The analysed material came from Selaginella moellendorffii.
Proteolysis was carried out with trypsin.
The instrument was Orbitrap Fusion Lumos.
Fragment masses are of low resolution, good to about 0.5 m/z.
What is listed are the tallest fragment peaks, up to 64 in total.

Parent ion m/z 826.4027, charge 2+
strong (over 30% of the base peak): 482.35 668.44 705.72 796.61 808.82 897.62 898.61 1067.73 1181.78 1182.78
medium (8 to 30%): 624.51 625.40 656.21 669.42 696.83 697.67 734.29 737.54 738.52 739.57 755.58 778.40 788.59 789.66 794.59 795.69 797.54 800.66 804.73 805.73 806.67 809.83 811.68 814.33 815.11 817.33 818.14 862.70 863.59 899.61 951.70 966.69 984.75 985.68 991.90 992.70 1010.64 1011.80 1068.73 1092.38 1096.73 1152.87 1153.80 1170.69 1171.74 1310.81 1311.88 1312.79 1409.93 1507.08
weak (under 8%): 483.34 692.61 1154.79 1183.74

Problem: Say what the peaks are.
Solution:
m/z 897.62: y7
m/z 898.61: y7 13C
m/z 668.44: y5
m/z 705.72: y12^2
m/z 1067.73: y9
m/z 1181.78: y10
m/z 482.35: y4
m/z 796.61: y6
m/z 1310.81: y11
m/z 1068.73: y9 13C
m/z 669.42: y5 13C
m/z 1311.88: y11 13C
m/z 738.52: b7-NH3
m/z 797.54: y6 13C
m/z 656.21: y11^2
m/z 624.51: b6-H2O
m/z 1153.80: b10-NH3
m/z 755.58: b7
m/z 1170.69: b10
m/z 984.75: b9
m/z 737.54: b7-H2O
m/z 1409.93: y12
m/z 1171.74: b10 13C
m/z 739.57: b7-NH3 13C
m/z 1010.64: y8
m/z 966.69: b9-H2O
m/z 985.68: b9 13C
m/z 483.34: y4 13C
m/z 1154.79: b10-NH3 13C

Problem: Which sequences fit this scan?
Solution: EIVENGITQWGYDK
How sure: near certain, 99%
Close rivals: none close

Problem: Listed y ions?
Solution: y4, y5, y6, y7, y8, y9, y10, y11 and y12.

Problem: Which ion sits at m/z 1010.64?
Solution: The ion observed at m/z 1010.64 is y8. It represents the last 8 residues (ITQWGYDK), charge 1+.

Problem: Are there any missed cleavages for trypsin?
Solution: Count: 0.